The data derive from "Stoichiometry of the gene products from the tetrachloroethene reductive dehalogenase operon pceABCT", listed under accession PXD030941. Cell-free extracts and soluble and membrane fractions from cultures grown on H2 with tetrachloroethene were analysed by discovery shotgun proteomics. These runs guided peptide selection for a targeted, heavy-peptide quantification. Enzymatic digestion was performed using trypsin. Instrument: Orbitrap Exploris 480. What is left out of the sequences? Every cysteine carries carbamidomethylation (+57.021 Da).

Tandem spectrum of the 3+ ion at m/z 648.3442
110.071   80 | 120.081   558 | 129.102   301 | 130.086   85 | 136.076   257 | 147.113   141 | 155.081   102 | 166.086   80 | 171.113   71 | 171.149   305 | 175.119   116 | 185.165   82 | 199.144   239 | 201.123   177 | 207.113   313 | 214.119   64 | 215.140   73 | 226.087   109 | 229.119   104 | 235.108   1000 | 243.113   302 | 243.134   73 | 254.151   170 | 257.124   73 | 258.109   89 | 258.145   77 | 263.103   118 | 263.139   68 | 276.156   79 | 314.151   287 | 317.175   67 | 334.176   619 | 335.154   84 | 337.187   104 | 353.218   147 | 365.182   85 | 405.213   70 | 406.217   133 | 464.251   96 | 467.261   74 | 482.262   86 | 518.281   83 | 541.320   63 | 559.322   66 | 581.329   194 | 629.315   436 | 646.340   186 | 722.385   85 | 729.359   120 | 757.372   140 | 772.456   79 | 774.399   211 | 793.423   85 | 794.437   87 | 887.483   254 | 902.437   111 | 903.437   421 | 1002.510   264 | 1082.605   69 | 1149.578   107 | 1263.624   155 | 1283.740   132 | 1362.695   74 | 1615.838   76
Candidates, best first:
1) VVEPGVVNFDLQQELEK | very strong, 99%
Modified residues: none; Calculated mass: 1942.0048 Da; Mass error: +3.1 ppm; Matched intensity: 44%; Bond coverage: 13 of 16; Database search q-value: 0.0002; Neutral mass: 1942.011 Da; Termini: one end was not made by the enzyme
What each peak is: 120.081 is imm(F), 629.315 is y5-NH3, 171.149 is a2, 129.102 is y1-H2O, 1002.510 is y8, 887.483 is y7, 199.144 is b2, 774.399 is y6, 581.329 is b6, 646.340 is y5, 254.151 is int(PGV), 1263.624 is y10, 353.218 is int(PGVV), 147.113 is y1, 757.372 is y6-NH3, 1149.578 is y9, 464.251 is b5-H2O, 794.437 is b8, 482.262 is b5, 130.086 is y1-NH3, 722.385 is y12-H2O++, 518.281 is y4, 276.156 is y2, 258.145 is y2-H2O, 1615.838 is y14, 467.261 is int(PGVVN), 1362.695 is y11